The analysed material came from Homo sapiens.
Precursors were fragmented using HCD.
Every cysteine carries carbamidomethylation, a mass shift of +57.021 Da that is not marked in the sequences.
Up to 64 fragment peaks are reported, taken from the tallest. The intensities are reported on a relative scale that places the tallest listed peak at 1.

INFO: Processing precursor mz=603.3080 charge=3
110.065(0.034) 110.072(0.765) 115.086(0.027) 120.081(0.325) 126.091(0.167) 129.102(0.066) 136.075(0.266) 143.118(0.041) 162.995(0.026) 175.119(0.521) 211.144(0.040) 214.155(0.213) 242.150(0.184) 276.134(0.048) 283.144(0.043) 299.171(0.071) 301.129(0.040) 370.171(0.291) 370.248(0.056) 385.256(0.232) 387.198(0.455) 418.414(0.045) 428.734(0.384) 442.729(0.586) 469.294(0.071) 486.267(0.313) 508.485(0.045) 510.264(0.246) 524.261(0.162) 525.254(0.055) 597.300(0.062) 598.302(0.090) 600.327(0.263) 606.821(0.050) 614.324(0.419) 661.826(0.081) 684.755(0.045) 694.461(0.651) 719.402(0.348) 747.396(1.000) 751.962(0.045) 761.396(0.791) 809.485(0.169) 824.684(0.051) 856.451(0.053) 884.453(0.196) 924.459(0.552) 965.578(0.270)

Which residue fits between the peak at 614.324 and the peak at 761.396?
Observed difference: 147.072. Matching residue: phenylalanine (F). Residue mass: 147.068.

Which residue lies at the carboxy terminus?
R, that is, arginine.

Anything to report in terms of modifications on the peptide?
Yes, record acetylation on the N-terminus.

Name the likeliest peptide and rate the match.
- (ac)-VKQAMFHYFQVPDR 90%

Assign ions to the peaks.
imm(H) = 110.07 | imm(F) = 120.08 | imm(Y) = 136.08 | y1 = 175.12 | internal-FQ = 276.13 | internal-HY = 301.13 | y3-NH3 = 370.17 | a3 = 370.25 | y3 = 387.20 | b7^2 = 442.73 | y4 = 486.27 | b8^2 = 524.26 | precursor-H2O^3 = 597.30 | b5 = 600.33 | y5 = 614.32 | b10^2 = 661.83 | b6 = 747.40 | y6 = 761.40 | a7 = 856.45 | b7 = 884.45 | y7 = 924.46

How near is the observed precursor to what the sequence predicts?
The error is +8.1 ppm, given a calculated m/z of 603.3031.